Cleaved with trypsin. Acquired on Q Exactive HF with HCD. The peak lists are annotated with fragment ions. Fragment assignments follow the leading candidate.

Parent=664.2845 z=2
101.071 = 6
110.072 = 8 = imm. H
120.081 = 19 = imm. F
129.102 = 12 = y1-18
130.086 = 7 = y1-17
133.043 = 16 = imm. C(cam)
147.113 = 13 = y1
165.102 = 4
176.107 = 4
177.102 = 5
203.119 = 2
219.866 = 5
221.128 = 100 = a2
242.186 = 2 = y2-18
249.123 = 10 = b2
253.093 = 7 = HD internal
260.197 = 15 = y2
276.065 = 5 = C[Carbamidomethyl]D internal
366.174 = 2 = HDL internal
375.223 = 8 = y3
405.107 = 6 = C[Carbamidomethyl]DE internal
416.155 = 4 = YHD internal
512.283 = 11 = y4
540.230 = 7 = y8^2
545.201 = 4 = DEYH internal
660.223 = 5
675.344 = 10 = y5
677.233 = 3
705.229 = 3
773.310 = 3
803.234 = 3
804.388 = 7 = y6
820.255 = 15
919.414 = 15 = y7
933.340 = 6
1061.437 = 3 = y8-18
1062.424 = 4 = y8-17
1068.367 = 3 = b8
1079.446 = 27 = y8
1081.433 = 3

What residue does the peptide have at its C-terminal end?
Residue: lysine (K).

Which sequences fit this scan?
TFC[Carbamidomethyl]DEYHDLK (prob. 0.99)

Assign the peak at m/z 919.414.
m/z 919.414 is identified as y7, representing the last 7 residues (DEYHDLK), charge 1+.

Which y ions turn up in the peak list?
y1, y2, y3, y4, y5, y6, y7 and y8.

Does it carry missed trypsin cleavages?
No missed cleavages.

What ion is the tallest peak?
m/z 221.128 is assigned as a2, that is, the first 2 residues (TF), charge 1+, minus CO.